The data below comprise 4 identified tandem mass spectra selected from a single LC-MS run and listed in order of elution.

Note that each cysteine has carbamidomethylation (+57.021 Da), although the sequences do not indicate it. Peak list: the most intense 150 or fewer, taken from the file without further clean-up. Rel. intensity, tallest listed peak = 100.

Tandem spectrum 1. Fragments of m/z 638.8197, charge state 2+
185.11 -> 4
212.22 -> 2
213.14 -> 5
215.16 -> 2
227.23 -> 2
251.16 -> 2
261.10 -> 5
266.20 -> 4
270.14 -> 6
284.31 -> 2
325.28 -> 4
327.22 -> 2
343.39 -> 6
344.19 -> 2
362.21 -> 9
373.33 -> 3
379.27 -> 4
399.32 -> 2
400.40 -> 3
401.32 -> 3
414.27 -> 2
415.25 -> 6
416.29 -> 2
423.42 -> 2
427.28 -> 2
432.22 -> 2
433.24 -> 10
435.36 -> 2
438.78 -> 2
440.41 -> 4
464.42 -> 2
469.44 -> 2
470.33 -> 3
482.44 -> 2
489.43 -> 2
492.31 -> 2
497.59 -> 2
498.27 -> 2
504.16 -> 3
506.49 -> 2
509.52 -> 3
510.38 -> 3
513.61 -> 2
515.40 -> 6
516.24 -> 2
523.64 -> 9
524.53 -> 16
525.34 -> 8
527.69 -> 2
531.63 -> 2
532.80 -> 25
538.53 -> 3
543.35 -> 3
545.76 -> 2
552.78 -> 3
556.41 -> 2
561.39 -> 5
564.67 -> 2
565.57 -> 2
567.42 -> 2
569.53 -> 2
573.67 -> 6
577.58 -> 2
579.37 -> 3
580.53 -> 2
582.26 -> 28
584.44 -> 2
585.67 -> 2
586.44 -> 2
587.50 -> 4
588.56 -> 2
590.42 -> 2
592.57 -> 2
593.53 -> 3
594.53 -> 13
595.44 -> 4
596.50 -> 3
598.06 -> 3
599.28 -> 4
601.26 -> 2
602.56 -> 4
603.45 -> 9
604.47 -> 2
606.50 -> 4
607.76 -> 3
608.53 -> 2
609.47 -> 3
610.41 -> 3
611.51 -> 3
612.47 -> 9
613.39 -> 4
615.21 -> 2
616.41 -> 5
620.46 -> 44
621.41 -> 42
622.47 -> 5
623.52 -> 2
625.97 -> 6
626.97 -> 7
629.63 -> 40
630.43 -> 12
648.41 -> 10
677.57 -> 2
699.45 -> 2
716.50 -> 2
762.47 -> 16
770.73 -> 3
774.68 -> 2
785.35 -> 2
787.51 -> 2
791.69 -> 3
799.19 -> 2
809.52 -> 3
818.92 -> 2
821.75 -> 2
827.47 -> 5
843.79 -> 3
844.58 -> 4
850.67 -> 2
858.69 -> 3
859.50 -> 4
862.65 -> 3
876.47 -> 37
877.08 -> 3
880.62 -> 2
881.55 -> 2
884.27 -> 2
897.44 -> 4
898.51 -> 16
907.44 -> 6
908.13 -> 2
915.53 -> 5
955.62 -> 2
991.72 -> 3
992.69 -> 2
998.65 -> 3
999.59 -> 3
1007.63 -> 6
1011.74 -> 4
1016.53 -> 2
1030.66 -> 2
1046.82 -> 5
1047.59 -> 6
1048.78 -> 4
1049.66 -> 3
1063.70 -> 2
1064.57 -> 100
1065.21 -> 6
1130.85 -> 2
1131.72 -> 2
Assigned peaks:
| m/z | ion |
|---|---|
| 213.14 | b2 |
| 261.10 | y2 |
| 362.21 | y3 |
| 401.32 | b4 |
| 433.24 | y4 |
| 515.40 | b5 |
| 516.24 | b5 iso1 |
| 532.80 | y10^2+ |
| 561.39 | y5 |
| 582.26 | y11^2+ |
| 612.47 | b6-NH3 |
| 613.39 | b6-NH3 iso1 |
| 629.63 | parent-H2O^2+ |
| 648.41 | y6 |
| 762.47 | y7 |
| 827.47 | b8-NH3 |
| 844.58 | b8 |
| 876.47 | y8 |
| 897.44 | b9-H2O |
| 898.51 | b9-NH3 |
| 915.53 | b9 |
| 1064.57 | y10 |
Top hit: IVGMNNSQATNK
How sure: 99%
Alternatives: n/a
Formula: C51H89N17O19S; Monoisotopic mass: 1275.6241 Da; Share of listed intensity explained: 41%; Observed mass: 1275.625 Da; Residues the ladder does not order: G3-M4, N11-K12

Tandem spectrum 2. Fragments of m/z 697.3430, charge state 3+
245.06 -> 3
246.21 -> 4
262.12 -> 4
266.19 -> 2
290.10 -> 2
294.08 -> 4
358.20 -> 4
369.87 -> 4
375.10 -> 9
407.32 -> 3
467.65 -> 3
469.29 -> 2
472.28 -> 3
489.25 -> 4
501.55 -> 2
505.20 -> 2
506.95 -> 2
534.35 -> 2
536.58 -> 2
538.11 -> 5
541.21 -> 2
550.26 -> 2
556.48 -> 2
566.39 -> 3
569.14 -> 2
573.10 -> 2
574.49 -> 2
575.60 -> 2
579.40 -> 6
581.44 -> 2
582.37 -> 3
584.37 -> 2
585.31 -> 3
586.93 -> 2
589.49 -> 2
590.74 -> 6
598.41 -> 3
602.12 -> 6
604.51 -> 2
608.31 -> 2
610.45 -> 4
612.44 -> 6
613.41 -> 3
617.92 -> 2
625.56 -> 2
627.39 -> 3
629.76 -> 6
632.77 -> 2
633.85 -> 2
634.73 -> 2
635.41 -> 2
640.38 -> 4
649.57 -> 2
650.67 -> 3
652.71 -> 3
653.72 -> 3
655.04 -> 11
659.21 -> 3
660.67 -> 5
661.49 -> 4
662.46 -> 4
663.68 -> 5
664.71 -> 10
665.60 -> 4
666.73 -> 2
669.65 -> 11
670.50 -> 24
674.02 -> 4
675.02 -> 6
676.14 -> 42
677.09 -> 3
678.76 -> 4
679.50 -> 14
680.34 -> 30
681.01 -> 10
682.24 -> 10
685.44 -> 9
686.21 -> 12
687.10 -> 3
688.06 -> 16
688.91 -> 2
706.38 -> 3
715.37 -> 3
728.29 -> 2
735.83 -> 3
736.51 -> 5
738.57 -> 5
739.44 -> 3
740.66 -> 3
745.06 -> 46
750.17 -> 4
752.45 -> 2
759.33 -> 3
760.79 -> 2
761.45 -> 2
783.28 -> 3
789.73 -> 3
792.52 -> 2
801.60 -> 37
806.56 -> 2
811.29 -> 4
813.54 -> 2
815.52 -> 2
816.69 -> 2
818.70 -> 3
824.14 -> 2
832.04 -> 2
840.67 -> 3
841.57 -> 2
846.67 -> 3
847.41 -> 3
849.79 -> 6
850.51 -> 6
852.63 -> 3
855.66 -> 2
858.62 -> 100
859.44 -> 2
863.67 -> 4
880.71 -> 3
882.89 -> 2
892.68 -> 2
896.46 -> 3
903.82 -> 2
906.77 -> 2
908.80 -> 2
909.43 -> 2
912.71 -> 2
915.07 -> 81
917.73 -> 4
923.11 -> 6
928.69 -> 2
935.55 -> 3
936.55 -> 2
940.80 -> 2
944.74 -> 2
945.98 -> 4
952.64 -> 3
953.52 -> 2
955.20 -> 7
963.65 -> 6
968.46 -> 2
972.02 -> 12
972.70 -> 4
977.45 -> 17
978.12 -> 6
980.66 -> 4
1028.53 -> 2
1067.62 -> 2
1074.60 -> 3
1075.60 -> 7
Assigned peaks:
| m/z | ion |
|---|---|
| 246.21 | y2 |
| 262.12 | b2 |
| 375.10 | y3 or b3 |
| 489.25 | b4 |
| 680.34 | y11^2+ |
| 685.44 | y5 |
| 745.06 | y12^2+ |
| 801.60 | y13^2+ |
| 858.62 | y14^2+ or b14^2+ |
| 915.07 | y15^2+ |
| 972.02 | y16^2+ |
Top hit: M[Oxidation]NLNIETTTQDKFYEVK
How sure: 99%
Alternatives: n/a
Formula: C91H144N22O32S; Monoisotopic mass: 2089.0038 Da; Share of listed intensity explained: 37%; Observed mass: 2089.007 Da; Residues the ladder does not order: L3-N4, T7-K12, F13-E15, V16-K17

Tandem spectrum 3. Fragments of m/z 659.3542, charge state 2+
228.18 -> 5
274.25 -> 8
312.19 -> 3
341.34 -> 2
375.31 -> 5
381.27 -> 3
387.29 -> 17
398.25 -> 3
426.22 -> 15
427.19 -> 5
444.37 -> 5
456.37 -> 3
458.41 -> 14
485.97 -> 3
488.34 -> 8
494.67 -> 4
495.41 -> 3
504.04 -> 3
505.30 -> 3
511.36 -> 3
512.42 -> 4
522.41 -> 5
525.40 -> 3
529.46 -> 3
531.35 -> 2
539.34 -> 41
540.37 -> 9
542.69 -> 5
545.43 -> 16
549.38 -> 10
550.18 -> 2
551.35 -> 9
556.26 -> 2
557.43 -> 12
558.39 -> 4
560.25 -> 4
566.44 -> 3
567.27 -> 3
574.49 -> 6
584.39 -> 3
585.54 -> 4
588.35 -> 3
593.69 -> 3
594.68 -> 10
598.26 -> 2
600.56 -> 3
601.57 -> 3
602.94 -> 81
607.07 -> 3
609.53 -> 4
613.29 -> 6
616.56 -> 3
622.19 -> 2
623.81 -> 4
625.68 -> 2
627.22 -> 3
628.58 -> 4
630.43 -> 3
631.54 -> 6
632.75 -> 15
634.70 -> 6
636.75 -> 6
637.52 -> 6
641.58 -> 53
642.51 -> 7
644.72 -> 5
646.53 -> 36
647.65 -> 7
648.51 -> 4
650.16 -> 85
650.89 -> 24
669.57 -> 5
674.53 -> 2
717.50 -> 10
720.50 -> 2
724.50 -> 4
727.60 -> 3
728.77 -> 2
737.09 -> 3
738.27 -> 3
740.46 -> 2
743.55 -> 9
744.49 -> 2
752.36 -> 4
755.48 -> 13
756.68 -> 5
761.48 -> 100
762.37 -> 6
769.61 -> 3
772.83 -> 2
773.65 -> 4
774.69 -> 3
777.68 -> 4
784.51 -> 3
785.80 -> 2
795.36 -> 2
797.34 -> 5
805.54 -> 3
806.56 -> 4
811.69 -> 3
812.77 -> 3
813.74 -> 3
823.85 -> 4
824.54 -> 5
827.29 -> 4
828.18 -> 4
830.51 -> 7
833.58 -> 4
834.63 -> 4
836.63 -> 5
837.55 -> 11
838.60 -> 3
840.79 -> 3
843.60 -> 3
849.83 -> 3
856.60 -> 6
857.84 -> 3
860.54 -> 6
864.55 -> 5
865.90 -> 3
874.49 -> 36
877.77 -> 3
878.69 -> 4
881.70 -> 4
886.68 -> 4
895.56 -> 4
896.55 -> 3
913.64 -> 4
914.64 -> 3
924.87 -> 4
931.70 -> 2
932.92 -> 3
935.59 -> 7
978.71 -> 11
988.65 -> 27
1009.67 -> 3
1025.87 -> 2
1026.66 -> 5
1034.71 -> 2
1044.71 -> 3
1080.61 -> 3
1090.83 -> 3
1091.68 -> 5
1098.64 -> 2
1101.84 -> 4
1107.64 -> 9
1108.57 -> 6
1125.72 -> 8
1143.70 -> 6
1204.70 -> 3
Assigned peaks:
| m/z | ion |
|---|---|
| 274.25 | y2 |
| 312.19 | b3-H2O |
| 387.29 | y3 |
| 426.22 | b4-H2O |
| 444.37 | b4 |
| 458.41 | y4 |
| 539.34 | b5-H2O |
| 545.43 | y5 |
| 551.35 | y10^2+ |
| 557.43 | b5 |
| 558.39 | b5 iso1 |
| 646.53 | y6 |
| 647.65 | y6 iso1 |
| 650.16 | parent-H2O^2+ |
| 743.55 | y7-H2O |
| 755.48 | b7-H2O |
| 756.68 | b7-H2O iso1 |
| 761.48 | y7 |
| 762.37 | y7 iso1 |
| 856.60 | y8-H2O |
| 860.54 | b8 |
| 874.49 | y8 |
| 988.65 | y9 |
| 1143.70 | b11 |
Top hit: ESLNLDTSALVR
How sure: 99%
Alternatives: n/a
Formula: C55H96N16O21; Monoisotopic mass: 1316.6936 Da; Share of listed intensity explained: 43%; Observed mass: 1316.694 Da; Residues the ladder does not order: E1-S2

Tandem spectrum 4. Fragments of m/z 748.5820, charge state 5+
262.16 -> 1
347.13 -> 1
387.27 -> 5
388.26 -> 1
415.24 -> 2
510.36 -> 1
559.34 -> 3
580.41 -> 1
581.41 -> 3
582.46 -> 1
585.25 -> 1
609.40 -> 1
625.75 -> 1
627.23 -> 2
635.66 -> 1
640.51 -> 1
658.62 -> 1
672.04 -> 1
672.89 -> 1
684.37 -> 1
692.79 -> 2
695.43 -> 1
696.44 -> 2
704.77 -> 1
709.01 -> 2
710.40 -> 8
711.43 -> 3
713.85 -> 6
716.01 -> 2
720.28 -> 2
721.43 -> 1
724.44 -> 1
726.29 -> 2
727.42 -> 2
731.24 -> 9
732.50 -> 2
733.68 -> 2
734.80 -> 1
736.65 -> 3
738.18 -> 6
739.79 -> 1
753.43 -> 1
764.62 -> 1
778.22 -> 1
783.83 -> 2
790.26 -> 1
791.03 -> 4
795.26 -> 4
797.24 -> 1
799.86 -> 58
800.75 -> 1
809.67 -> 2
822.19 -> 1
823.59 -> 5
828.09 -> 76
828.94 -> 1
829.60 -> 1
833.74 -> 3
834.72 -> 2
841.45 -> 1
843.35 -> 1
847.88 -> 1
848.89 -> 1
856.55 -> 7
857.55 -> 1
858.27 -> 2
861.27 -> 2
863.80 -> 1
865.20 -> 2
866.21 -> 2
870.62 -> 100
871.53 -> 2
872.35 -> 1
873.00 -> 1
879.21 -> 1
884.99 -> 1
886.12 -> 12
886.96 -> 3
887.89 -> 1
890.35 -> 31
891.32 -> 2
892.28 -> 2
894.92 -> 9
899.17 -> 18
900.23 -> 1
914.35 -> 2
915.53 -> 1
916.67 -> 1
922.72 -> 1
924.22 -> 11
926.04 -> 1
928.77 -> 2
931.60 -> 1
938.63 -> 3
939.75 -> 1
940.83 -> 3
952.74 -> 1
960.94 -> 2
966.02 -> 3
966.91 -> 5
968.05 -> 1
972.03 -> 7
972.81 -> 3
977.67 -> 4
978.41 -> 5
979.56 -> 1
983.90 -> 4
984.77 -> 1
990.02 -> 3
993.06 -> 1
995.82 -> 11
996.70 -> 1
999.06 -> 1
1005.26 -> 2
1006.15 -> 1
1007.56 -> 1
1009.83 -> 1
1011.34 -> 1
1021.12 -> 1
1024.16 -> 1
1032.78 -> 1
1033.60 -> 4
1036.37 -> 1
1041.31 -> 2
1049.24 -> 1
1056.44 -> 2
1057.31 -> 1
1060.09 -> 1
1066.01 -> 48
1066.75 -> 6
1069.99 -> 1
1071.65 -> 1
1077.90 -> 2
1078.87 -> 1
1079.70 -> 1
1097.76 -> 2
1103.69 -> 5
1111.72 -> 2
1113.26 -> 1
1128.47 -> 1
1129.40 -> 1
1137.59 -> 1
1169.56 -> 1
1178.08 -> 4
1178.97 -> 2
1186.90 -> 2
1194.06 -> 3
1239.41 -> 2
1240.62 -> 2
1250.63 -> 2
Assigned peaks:
| m/z | ion |
|---|---|
| 415.24 | b4-NH3 |
| 581.41 | y5 |
| 582.46 | y5 iso1 |
| 710.40 | y6 |
| 711.43 | y6 iso1 |
| 886.12 | y24^3+ |
| 890.35 | b25-H2O^3+ |
| 924.22 | y25^3+ |
| 938.63 | y8 |
| 939.75 | y8 iso1 |
| 995.82 | y27^3+ |
| 1066.01 | y29^3+ |
| 1186.90 | b22^2+ |
Top hit: FNGIIPISQLSTHHIDSPSEVVKEGDEVEAYVTK
How sure: 98%
Alternatives: n/a
Formula: C166H260N42O56; Monoisotopic mass: 3737.8788 Da; Share of listed intensity explained: 21%; Observed mass: 3737.874 Da; Residues the ladder does not order: F1-I5, P6-I7, S8-Q9, S11-V22, K23-D26, E27-V28, A30-K34

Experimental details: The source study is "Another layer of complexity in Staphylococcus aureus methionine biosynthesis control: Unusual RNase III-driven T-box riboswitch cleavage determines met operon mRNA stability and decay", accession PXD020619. This one is from Staphylococcus aureus subsp. aureus str. Newman. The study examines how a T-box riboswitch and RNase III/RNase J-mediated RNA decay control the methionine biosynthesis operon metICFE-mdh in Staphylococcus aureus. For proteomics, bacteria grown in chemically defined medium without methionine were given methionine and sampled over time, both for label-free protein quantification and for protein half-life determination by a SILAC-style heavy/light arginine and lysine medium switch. The protease here was trypsin. Fragmentation | CID. MS2 resolution: low (0.5 m/z tolerance).